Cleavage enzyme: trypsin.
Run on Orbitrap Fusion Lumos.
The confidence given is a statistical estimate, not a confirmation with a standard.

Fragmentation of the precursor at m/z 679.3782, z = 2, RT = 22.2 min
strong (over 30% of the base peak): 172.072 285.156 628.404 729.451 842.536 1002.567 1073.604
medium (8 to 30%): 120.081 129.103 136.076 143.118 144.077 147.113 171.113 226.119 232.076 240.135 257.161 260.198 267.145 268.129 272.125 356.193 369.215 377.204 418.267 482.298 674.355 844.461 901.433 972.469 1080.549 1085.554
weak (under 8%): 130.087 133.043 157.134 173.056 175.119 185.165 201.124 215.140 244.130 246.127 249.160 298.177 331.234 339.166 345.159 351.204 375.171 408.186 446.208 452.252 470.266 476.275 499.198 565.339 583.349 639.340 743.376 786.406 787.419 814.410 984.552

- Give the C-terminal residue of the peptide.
  Lysine (K)

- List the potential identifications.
  - NGLAC[Carbamidomethyl]ITPLSALK - 0.99

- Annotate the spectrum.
  y1 (147.113); y2 (260.198); y3 (331.234); y4 (418.267); y6 (628.404); y7 (729.451); y8 (842.536); y9 (1002.567); y10 (1073.604); b2 (172.072); b3 (285.156); b4 (356.193); y1-H2O (129.103); y1-NH3 (130.087); y9-H2O (984.552); b3-H2O (267.145); b3-NH3 (268.129); b4-NH3 (339.166); b5-NH3 (499.198); b11-H2O (1080.549); a2 (144.077); a3 (257.161); internal GL-CO (143.118); internal GL (171.113); internal LS (201.124); internal IT (215.140); internal AC[Carbamidomethyl] (232.076); internal PLS (298.177); internal LAC[Carbamidomethyl] (345.159); internal PLSA (369.215); internal C[Carbamidomethyl]IT (375.171); internal AC[Carbamidomethyl]IT (446.208); internal PLSAL (482.298); immonium C(cam) (133.043)

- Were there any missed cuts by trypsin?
  Zero.

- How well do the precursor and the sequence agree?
  m/z (calc) = 679.3790; error = -1.2 ppm.

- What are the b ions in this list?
  b2, b3 and b4.